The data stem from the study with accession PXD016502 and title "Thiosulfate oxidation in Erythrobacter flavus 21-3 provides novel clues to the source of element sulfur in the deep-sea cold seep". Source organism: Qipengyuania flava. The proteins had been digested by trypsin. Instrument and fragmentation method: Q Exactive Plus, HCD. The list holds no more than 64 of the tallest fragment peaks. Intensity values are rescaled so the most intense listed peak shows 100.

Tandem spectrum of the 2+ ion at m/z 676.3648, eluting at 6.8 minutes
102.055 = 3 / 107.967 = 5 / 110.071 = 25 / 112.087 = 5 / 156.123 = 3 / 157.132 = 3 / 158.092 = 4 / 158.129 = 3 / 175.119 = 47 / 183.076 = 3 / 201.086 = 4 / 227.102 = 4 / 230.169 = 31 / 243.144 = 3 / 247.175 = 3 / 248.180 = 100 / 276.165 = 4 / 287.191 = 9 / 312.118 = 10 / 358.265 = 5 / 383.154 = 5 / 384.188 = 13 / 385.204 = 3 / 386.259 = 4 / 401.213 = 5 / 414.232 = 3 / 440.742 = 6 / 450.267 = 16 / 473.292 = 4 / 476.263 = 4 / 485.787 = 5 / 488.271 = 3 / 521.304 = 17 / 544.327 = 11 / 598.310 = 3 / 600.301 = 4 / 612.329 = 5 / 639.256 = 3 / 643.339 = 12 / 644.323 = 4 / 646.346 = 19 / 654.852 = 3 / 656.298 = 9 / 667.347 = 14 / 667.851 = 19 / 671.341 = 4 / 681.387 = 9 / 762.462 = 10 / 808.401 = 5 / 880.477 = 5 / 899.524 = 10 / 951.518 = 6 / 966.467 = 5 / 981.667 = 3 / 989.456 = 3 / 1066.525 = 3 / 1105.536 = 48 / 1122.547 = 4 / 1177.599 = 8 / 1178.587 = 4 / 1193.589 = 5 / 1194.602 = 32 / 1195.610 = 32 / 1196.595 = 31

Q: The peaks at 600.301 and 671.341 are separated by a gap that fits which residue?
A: Delta = 71.040; match: alanine (A) (residue mass 71.037).

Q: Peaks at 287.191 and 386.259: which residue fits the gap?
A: Measured gap 99.068 versus residue mass 99.068: a match to valine (V).

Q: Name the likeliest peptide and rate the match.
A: [+229.1629]-GVSAHAAGAPER - confident

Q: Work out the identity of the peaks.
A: 102.06: imm(E), 110.07: imm(H), 112.09: imm(R-NH3), 158.09: y1-NH3+, 175.12: y1+, 230.17: whole tag, 287.19: b1+, 358.27: a2+, 384.19: y3-NH3+, 386.26: b2+, 401.21: y3+, 440.74: b8++, 473.29: b3+, 476.26: b9++, 544.33: b4+, 600.30: y6+, 667.85: precursor-NH3++, 671.34: y7+, 681.39: b5+, 808.40: y8+, 880.48: b8+, 951.52: b9+, 966.47: y10+, 1177.60: b11+